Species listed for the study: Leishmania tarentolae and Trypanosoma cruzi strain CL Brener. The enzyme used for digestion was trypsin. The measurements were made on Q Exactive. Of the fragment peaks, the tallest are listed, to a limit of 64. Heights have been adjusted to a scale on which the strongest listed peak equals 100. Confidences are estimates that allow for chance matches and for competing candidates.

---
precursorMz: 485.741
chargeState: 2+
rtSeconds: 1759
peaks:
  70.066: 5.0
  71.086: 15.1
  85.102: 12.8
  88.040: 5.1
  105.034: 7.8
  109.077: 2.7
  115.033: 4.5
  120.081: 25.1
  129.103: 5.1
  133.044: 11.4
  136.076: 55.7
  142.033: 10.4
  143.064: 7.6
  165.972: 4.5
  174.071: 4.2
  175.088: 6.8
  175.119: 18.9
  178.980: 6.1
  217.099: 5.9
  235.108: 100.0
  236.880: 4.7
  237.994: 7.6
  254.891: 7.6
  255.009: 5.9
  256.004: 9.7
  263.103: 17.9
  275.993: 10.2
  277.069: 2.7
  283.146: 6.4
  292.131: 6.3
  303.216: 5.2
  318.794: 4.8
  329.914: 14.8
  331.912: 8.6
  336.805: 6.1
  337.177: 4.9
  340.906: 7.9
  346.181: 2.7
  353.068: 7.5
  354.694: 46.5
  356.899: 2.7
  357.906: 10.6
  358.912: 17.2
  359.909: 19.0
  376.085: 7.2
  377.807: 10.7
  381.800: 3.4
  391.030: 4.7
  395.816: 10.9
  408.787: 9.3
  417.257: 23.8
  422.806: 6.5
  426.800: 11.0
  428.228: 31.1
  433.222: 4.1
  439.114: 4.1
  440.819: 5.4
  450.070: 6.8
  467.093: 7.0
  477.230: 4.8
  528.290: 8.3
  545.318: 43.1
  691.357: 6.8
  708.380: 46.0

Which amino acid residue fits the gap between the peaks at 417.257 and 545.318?
Gap of 128.061 observed, consistent with residue mass 128.059 for glutamine (Q).

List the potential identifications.
DFYQNKR - 0.99

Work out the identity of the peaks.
{"88.040": "a1", "120.081": "Imm-F", "136.076": "Imm-Y", "175.119": "y1", "235.108": "a2", "263.103": "b2", "292.131": "int. YQ", "303.216": "y2", "346.181": "y5-NH3++", "354.694": "y5++", "417.257": "y3", "428.228": "y6++", "477.230": "precursor-NH3++", "528.290": "y4-NH3", "545.318": "y4", "691.357": "y5-NH3", "708.380": "y5"}

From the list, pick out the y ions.
y1, y2, y3, y4, y5 and y6.

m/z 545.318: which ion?
The ion y4 accounts for m/z 545.318: the last 4 residues (QNKR), charge 1+.

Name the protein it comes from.
40S ribosomal protein S17, putative (Tc00.1047053508827.70, Q4DK40, Trypanosoma cruzi), residues 82 to 88; number of other genes with the same peptide: 2.